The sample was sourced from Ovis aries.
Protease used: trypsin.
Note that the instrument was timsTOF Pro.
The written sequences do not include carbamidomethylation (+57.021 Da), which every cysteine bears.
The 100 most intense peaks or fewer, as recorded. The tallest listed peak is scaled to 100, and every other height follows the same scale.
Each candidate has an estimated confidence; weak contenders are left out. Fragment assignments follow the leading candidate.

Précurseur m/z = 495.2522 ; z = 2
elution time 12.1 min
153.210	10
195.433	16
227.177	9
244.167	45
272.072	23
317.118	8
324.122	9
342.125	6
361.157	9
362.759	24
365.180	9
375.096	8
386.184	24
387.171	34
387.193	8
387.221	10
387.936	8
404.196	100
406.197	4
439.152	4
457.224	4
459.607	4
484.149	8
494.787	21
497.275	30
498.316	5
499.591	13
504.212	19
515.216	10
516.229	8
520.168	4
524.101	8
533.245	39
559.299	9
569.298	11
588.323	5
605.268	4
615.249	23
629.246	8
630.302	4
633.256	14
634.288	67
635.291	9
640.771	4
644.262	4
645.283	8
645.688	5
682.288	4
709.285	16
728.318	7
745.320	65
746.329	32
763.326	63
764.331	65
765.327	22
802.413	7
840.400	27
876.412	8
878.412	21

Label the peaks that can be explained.
244.167,y2
404.196,y3
533.245,y4
634.288,y5
763.326,y6
876.412,y7
227.177,b2
386.184,y3-H2O
387.171,y3-NH3
745.320,y6-H2O
728.318,b6-H2O
520.168,internal-ETEC
635.291,y5 iso1
746.329,y6-H2O iso1

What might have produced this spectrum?
LLETECPK, 0.99

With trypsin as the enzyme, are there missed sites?
Count: 0.

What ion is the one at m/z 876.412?
You are looking at y7 at m/z 876.412, which corresponds to the last 7 residues (LETECPK), charge 1+.

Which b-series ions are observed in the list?
b2.